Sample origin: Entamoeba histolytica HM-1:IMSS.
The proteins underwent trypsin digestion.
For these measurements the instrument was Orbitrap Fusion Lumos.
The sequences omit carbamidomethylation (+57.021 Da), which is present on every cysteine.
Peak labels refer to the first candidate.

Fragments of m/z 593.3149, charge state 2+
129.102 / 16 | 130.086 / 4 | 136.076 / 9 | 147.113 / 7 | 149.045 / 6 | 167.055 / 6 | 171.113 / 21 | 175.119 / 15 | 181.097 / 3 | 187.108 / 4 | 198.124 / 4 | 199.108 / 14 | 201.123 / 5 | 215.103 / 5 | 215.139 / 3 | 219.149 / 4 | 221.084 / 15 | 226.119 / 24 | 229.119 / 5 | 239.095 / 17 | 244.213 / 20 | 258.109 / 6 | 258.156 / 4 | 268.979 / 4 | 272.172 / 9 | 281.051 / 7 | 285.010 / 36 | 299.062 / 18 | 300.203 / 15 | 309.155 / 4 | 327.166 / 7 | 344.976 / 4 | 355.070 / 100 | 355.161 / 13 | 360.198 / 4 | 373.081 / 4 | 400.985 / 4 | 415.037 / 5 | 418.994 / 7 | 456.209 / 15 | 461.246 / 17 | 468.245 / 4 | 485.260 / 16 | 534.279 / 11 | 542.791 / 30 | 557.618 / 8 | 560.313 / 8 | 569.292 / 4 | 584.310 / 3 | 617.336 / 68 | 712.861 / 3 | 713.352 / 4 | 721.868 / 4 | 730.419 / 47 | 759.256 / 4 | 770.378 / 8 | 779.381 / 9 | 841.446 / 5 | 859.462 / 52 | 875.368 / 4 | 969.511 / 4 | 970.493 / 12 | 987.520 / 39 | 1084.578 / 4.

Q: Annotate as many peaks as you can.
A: 175.119 = y1 +R | 360.198 = y3 +NA | 461.246 = y4 +T | 560.313 = y5 +V | 617.336 = y6 +G | 730.419 = y7 +L | 859.462 = y8 +E | 987.520 = y9 +Q | 1084.578 = y10 +P | 542.791 = y10^2+ | 199.108 = b2 +TP | 327.166 = b3 +Q | 456.209 = b4 +E | 569.292 = b5 +L | 841.446 = y8-H2O | 969.511 = y9-H2O | 970.493 = y9-NH3 | 485.260 = y9-H2O^2+ | 534.279 = y10-NH3^2+ | 181.097 = b2-H2O | 309.155 = b3-H2O | 171.113 = a2 | 584.310 = precursor-H2O^2+ | 198.124 = internal PQ-CO | 201.123 = internal VT | 226.119 = internal PQ | 258.109 = internal QE | 355.161 = internal PQE | 468.245 = internal PQEL

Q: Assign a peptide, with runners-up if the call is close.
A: TPQELGVTNAR
Certainty: 99%